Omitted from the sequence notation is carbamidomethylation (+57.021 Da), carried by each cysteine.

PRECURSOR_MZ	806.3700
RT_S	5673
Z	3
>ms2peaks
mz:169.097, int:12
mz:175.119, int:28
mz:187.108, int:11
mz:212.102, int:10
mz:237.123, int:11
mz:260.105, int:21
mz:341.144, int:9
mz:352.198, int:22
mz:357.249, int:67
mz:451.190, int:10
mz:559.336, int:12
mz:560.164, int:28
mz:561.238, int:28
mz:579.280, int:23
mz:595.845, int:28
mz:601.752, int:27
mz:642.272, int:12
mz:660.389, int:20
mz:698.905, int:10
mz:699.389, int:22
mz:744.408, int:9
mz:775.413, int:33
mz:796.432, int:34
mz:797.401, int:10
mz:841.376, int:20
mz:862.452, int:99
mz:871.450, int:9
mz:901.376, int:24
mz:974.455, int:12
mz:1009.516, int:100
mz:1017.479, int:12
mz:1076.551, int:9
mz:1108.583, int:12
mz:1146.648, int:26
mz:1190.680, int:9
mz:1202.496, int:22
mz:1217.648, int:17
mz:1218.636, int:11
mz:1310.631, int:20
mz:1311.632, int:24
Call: (+43.01)-MQEAM(+15.99)TQEVSDVFSDTTTPIK [60%]; else (+43.01)-M(+15.99)QEAMTQEVSDVFSDTTTPIK [30%]
Protein match: Vinculin (VCL, P18206); Residues: 587-607; Taxon: Homo sapiens
Identified fragments (first sequence):
- 357.249: y3
- 559.336: y5
- 660.389: y6
- 775.413: y7
- 862.452: y8
- 1009.516: y9
- 1108.583: y10
- 1310.631: y12
- 1311.632: y12+i

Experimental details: Sample organism: Homo sapiens. The protease here was trypsin. Spectra were acquired by HCD fragmentation.